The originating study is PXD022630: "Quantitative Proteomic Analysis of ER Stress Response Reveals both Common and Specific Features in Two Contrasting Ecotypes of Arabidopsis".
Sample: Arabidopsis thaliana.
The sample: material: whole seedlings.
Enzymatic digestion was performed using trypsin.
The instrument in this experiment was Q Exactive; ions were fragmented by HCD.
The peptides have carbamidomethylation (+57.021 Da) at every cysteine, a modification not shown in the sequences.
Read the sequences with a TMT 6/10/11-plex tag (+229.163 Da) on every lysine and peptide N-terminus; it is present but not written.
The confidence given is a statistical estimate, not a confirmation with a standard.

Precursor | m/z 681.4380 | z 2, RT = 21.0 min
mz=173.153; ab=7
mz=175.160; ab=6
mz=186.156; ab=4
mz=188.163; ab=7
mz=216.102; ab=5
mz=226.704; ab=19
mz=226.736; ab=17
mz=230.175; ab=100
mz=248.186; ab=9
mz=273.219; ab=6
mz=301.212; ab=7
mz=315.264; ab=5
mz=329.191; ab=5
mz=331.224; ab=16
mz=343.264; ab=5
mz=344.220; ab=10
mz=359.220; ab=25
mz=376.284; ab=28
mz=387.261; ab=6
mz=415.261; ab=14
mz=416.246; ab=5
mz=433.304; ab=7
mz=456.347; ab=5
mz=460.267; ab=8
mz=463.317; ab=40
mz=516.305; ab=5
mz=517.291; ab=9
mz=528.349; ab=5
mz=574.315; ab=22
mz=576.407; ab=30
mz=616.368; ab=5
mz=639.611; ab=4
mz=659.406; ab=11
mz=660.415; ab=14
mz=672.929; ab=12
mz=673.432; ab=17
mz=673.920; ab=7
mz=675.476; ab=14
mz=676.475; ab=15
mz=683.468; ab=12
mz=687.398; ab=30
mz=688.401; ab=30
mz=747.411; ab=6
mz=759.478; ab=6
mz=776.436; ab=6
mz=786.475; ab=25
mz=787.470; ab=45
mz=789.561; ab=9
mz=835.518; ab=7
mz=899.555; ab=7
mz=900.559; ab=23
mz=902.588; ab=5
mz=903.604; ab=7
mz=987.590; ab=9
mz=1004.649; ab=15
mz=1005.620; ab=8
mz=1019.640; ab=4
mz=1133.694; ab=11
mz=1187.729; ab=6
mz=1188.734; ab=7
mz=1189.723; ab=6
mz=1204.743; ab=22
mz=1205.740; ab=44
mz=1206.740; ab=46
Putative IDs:
1. ETNLVISK [0.99]
Mods: only the fixed ones
Molecular formula: C55[13C]8H110N12[15N]2O18
Calculated monoisotopic mass: 1360.8332 Da
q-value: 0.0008
Species: Arabidopsis thaliana
Observed mass: 1360.861 Da
Peak labels:
mz=173.153; ab=7; label=?
mz=175.160; ab=6; label=?
mz=186.156; ab=4; label=?
mz=188.163; ab=7; label=?
mz=216.102; ab=5; label=?
mz=226.704; ab=19; label=?
mz=226.736; ab=17; label=?
mz=230.175; ab=100; label=tag ion
mz=248.186; ab=9; label=?
mz=273.219; ab=6; label=?
mz=301.212; ab=7; label=?
mz=315.264; ab=5; label=?
mz=329.191; ab=5; label=int. TNL
mz=331.224; ab=16; label=a1
mz=343.264; ab=5; label=?
mz=344.220; ab=10; label=?
mz=359.220; ab=25; label=b1
mz=376.284; ab=28; label=y1
mz=387.261; ab=6; label=?
mz=415.261; ab=14; label=?
mz=416.246; ab=5; label=?
mz=433.304; ab=7; label=?
mz=456.347; ab=5; label=?
mz=460.267; ab=8; label=b2
mz=463.317; ab=40; label=y2
mz=516.305; ab=5; label=?
mz=517.291; ab=9; label=?
mz=528.349; ab=5; label=?
mz=574.315; ab=22; label=b3
mz=576.407; ab=30; label=y3
mz=616.368; ab=5; label=?
mz=639.611; ab=4; label=?
mz=659.406; ab=11; label=a4
mz=660.415; ab=14; label=?
mz=672.929; ab=12; label=precursor-NH3++
mz=673.432; ab=17; label=precursor-NH3++ 13C
mz=673.920; ab=7; label=?
mz=675.476; ab=14; label=y4
mz=676.475; ab=15; label=?
mz=683.468; ab=12; label=?
mz=687.398; ab=30; label=b4
mz=688.401; ab=30; label=?
mz=747.411; ab=6; label=?
mz=759.478; ab=6; label=?
mz=776.436; ab=6; label=?
mz=786.475; ab=25; label=b5
mz=787.470; ab=45; label=?
mz=789.561; ab=9; label=?
mz=835.518; ab=7; label=?
mz=899.555; ab=7; label=b6
mz=900.559; ab=23; label=?
mz=902.588; ab=5; label=y6
mz=903.604; ab=7; label=?
mz=987.590; ab=9; label=?
mz=1004.649; ab=15; label=?
mz=1005.620; ab=8; label=?
mz=1019.640; ab=4; label=?
mz=1133.694; ab=11; label=?
mz=1187.729; ab=6; label=?
mz=1188.734; ab=7; label=?
mz=1189.723; ab=6; label=?
mz=1204.743; ab=22; label=?
mz=1205.740; ab=44; label=?
mz=1206.740; ab=46; label=?
Further peaks fit a co-eluting peptide: NAISTALSK [z=2] - b2 415.261, b3 528.349, b6 787.470, y6 835.518, b7 900.559, b8 987.590, y8 1019.640